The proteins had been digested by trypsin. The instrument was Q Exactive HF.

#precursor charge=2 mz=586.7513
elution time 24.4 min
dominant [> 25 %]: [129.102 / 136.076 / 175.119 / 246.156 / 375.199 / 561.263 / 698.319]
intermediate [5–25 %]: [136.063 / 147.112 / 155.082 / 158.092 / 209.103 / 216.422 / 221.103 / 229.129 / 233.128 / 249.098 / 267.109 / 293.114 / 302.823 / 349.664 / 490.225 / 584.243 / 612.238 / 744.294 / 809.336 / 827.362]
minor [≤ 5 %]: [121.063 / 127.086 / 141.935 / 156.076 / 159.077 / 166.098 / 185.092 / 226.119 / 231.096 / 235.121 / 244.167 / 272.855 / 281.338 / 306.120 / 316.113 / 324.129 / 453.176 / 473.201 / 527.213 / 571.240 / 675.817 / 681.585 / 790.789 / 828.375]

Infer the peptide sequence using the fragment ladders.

The neutral mass of the precursor (m/z 586.7513, 2+) is 1171.488 Da.

y series (read from the C-terminus; start 19.018, water plus a proton):
y1 175.119: +156.101 = R
y2 246.156: +71.037 = A
y3 375.199: +129.043 = E
y4 490.225: +115.026 = D
y5 561.263: +71.038 = A
y6 698.319: +137.056 = H
y7 827.362: +129.043 = E
From the last y ion up to MH+: 345.13 = a gap, not read here

Reading, N- to C-terminus: <345.13>EHADEAR (unresolved stretches are given as masses).

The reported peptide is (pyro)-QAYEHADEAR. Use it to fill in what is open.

- (pyro)-QAY: calculated 345.132, observed 345.13
Its calculated mass is 1171.489 Da, and the precursor gives 1171.488.

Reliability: confident, 99%
Peak annotations:
136.08 Imm-Y
155.08 a_2
158.09 y_1-NH3
175.12 y_1
209.10 int(HA)
229.13 y_2-NH3
246.16 y_2
249.10 int(EH-H2O)
267.11 int(EH)
293.11 int(YE)
316.11 int(ADE)
324.13 int(HAD)
349.66 y_6(2+)
375.20 y_3
453.18 int(EHAD)
473.20 y_4-NH3
490.23 y_4
561.26 y_5
584.24 a_5
612.24 b_5
698.32 y_6
827.36 y_7